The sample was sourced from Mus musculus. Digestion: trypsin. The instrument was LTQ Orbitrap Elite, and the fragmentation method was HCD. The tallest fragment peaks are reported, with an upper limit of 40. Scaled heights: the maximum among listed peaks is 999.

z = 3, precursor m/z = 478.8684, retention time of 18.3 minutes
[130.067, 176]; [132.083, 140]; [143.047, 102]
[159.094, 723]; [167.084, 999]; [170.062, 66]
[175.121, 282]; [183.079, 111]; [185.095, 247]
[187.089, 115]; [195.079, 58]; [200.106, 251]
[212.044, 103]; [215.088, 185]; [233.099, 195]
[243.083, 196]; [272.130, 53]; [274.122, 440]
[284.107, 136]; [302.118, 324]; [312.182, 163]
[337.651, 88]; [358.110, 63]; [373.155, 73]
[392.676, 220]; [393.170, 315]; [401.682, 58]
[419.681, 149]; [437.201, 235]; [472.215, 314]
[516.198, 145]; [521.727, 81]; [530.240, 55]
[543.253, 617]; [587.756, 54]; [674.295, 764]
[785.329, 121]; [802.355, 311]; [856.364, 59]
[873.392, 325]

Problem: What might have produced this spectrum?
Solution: EMDWAQMAC[Carbamidomethyl]HR
Probability: 90%

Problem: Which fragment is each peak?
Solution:
y5 674.295
immonium W 159.094
y4 543.253
int(DW-CO) 274.122
y7 873.392
int(DW) 302.118
y6-NH3++ 393.170
y3 472.215
y6 802.355
y1 175.121
int(AQ) 200.106
y7++ 437.201
b2-H2O 243.083
a2 233.099
y2 312.182
y6-NH3 785.329
y5++ 337.651
y8-NH3++ 521.727
int(DWA) 373.155
b3-H2O 358.110
y7-NH3 856.364
y6++ 401.682
y8++ 530.240
y9++ 587.756
y4++ 272.130

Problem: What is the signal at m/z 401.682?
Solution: The ion observed at m/z 401.682 is y6++. It represents the last 6 residues (QMACHR), charge 2+.

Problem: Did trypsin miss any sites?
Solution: No missed sites.